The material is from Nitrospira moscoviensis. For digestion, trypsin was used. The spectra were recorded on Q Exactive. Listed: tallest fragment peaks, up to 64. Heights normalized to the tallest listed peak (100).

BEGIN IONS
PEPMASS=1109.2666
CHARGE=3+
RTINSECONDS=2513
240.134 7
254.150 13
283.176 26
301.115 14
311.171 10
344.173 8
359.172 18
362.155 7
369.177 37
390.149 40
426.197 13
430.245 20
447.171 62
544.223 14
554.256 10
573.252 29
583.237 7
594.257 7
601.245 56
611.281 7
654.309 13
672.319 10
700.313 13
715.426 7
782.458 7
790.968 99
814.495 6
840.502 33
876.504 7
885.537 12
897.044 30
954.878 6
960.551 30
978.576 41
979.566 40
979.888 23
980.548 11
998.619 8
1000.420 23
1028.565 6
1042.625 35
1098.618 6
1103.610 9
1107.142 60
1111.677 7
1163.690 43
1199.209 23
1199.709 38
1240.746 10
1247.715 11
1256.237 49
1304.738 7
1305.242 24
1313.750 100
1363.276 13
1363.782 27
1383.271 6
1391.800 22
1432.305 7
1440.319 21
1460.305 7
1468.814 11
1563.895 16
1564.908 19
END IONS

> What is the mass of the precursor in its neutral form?
By the relation M = (m/z − 1.00728) × 3, M is 3324.778 Da.

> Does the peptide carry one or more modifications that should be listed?
Yes, the peptide has cyclisation to pyroglutamate on the N-terminus.

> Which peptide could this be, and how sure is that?
[Gln->pyro-Glu]-QMFGPGVDNAIEKYLVPSRELLAVLQLWR
Certainty: 99%
Other contenders: none found

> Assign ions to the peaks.
715.426 (y5), 814.495 (y6 +V), 885.537 (y7 +A), 998.619 (y8 +L), 1240.746 (y10 +EL), 790.968 (y13++ +PSR), 840.502 (y14++ +V), 897.044 (y15++ +L), 978.576 (y16++ +Y), 1042.625 (y17++ +K), 1107.142 (y18++ +E), 1163.690 (y19++ +I), 1199.209 (y20++ +A), 1256.237 (y21++ +N), 1313.750 (y22++ +D), 1363.276 (y23++ +V), 1440.319 (y25++ +PG), 1468.814 (y26++ +G), 390.149 (b3 +[Gln->pyro-Glu]-QMF), 447.171 (b4 +G), 544.223 (b5 +P), 601.245 (b6 +G), 700.313 (b7 +V), 1000.420 (b10 +DNA), 344.173 (y2-NH3), 1563.895 (y13-NH3), 782.458 (y13-NH3++), 1247.715 (y21-NH3++), 1304.738 (y22-H2O++), 1383.271 (y24-NH3++), 1460.305 (y26-NH3++), 583.237 (b6-H2O), 362.155 (a3), 573.252 (a6), 672.319 (a7), 254.150 (PGV internal), 301.115 (DNA internal), 311.171 (GPGV internal), 359.172 (FGPG internal), 369.177 (PGVD internal), 554.256 (PGVDNA internal), 1199.709 (y20++ isotope), 1363.782 (y23++ isotope), 1564.908 (y13-NH3 isotope)

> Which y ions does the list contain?
y5, y6, y7, y8, y10, y13, y14, y15, y16, y17, y18, y19, y20, y21, y22, y23, y25 and y26.